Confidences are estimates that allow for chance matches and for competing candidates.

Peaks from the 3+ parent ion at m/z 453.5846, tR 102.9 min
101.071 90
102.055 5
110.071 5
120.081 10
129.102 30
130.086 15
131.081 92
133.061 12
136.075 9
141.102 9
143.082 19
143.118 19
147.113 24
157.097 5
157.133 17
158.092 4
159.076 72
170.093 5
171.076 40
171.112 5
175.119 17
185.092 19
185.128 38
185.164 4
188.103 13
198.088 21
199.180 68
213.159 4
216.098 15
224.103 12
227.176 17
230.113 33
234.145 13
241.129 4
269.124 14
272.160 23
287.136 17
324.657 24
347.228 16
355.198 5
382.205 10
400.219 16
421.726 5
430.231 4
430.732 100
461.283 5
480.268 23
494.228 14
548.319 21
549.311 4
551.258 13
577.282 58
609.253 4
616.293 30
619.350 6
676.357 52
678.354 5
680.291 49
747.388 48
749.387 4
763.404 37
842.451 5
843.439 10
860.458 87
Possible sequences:
- [Carbamidomethyl]-ASAIVPSGASTGKR, 70%
- another sequence or form, 30%
Precursor neutral mass: 1357.732 Da
Peak assignments:
101.071: a1
158.092: y1-NH3
175.119: y1
188.103: a2
198.088: b2-H2O
216.098: b2
269.124: b3-H2O
272.160: internal SAI
287.136: b3
382.205: y8 2+
400.219: b4
421.726: y9-H2O 2+
430.732: y9 2+
461.283: y4
480.268: y10 2+
548.319: y5
619.350: y6
763.404: y8
842.451: y9-H2O
843.439: y9-NH3
860.458: y9

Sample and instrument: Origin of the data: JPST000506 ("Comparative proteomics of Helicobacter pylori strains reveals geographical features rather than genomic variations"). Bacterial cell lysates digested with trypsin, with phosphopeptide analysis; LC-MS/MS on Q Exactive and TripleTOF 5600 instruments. Sample conditions: organism: Helicobacter pylori. Protease for the digest: trypsin.